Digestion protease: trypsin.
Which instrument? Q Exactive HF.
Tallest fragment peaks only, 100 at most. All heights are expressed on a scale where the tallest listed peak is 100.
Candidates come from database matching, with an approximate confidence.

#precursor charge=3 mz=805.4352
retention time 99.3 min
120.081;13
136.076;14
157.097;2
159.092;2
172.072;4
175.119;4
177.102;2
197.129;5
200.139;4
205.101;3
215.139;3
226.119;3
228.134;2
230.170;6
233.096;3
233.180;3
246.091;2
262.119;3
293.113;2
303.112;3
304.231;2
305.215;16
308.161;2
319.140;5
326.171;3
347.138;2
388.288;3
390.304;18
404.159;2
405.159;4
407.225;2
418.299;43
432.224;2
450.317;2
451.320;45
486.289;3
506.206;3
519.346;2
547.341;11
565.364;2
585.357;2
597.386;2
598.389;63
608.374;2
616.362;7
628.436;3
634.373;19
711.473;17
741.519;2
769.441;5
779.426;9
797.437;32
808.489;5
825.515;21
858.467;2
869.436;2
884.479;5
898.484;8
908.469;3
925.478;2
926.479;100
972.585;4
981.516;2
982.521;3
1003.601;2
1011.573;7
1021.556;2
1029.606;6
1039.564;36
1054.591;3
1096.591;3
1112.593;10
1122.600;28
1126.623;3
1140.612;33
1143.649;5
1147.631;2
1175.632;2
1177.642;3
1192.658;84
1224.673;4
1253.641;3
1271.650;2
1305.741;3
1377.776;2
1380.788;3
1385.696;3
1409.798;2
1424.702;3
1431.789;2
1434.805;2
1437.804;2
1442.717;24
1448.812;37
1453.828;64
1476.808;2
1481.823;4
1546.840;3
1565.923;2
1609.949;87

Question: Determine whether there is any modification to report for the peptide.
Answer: Yes - a TMTpro tag on the N-terminus and a TMTpro tag on K15.

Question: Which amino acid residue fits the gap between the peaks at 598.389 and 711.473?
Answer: The residue matching the gap of 113.084 is leucine or isoleucine (L/I), residue mass 113.084.

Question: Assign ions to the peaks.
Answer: imm F 120.08 | imm Y 136.08 | internal NG 172.07 | internal IT-18 197.13 | internal NL-28 200.14 | internal TM-28 205.10 | internal IT 215.14 | internal NL 228.13 | internal TM 233.10 | internal MN 246.09 | internal FN 262.12 | internal YE 293.11 | internal MNG 303.11 | cleaved tag 305.22 | internal NGF 319.14 | internal TMN 347.14 | a1 390.30 | internal TMNG 404.16 | b1 418.30 | internal GFNL 432.22 | y1 451.32 | a2 519.35 | b2 547.34 | y2 598.39 | b3-18 616.36 | b3 634.37 | y3 711.47 | a4 769.44 | b4-18 779.43 | b4 797.44 | y4-17 808.49 | y4 825.52 | a5 898.48 | b5-18 908.47 | y13-18^2 925.48 | b5 926.48 | y5 972.59 | a6 1011.57 | b6-18 1021.56 | y6 1029.61 | b6 1039.56 | b7-18 1122.60 | y7-17 1126.62 | b7 1140.61 | y7 1143.65 | b8-18 1253.64 | b8 1271.65 | b9 1385.70 | b10-18 1424.70 | b10 1442.72

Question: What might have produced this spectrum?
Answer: (tmtpro)-LESYEITMNGFNLFK(tmtpro) (0.99)

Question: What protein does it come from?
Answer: ubiquitinyl hydrolase 1 (Usp24, A0A8I6A2B7), residues 796 to 810 (not unique: other genes encoding it, 1).

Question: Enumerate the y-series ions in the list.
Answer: y1, y2, y3, y4, y5, y6 and y7.

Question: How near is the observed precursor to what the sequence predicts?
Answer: The theoretical value, m/z 805.4356, yields a relative error of -0.5 ppm.

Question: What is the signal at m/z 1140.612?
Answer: That's b7 at m/z 1140.612, in other words the first 7 residues (LESYEIT), charge 1+.